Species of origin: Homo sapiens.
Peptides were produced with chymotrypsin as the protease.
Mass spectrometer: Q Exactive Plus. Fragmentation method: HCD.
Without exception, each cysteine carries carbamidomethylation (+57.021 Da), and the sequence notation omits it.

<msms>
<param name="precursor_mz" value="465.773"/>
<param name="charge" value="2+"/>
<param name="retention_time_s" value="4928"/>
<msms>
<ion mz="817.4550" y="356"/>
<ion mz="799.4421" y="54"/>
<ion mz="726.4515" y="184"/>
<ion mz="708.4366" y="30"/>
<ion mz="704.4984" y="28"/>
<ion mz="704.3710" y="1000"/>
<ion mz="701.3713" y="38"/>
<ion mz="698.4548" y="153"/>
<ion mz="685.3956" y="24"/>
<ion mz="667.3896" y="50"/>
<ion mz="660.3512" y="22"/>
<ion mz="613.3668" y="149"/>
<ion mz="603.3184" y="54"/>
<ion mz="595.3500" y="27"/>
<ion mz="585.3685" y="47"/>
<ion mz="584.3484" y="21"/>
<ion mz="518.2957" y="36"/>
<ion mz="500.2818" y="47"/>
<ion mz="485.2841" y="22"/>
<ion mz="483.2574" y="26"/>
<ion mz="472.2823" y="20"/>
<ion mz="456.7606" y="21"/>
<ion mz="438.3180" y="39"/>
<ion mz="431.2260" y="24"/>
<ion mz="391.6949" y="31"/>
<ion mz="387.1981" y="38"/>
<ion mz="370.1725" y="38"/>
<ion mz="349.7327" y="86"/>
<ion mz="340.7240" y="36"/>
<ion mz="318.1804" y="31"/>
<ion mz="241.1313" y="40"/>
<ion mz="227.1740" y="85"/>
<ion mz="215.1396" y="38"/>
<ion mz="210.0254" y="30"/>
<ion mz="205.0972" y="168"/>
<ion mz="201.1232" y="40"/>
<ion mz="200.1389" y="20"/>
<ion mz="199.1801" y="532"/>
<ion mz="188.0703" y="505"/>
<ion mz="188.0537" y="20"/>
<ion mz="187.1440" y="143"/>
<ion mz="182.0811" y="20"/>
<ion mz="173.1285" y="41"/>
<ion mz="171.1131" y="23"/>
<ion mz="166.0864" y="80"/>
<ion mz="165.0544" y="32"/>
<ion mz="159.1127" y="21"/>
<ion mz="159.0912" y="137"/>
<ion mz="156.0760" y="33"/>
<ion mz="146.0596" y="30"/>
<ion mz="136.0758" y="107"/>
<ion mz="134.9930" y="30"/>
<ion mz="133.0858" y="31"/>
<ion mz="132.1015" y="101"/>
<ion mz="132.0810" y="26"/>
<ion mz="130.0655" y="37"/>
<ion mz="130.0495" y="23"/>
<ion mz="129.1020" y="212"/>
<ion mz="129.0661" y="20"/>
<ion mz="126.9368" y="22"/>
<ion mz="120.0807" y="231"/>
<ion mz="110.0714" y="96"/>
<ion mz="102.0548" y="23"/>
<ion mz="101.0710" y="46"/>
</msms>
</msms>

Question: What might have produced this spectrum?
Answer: LLTRELW
Match probability: 0.99

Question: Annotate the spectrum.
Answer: 205.0972 = y1; 318.1804 = y2; 603.3184 = y4; 704.3710 = y5; 817.4550 = y6; 227.1740 = b2; 613.3668 = b5; 726.4515 = b6; 799.4421 = y6-H2O; 595.3500 = b5-H2O; 708.4366 = b6-H2O; 199.1801 = a2; 585.3685 = a5; 698.4548 = a6; 456.7606 = p-H2O++; 187.1440 = internal-LT-CO; 215.1396 = internal-LT; 387.1981 = internal-TRE; 500.2818 = internal-LTRE; 102.0548 = imm E; 159.0912 = imm W

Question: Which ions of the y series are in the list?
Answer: y1, y2, y4, y5 and y6.

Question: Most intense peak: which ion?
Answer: mz=704.3710; ion=y5; description=the last 5 residues (TRELW), charge 1+

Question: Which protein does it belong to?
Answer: Dolichyl-diphosphooligosaccharide--protein glycosyltransferase subunit STT3B (STT3B, Q8TCJ2), residues 187 to 193.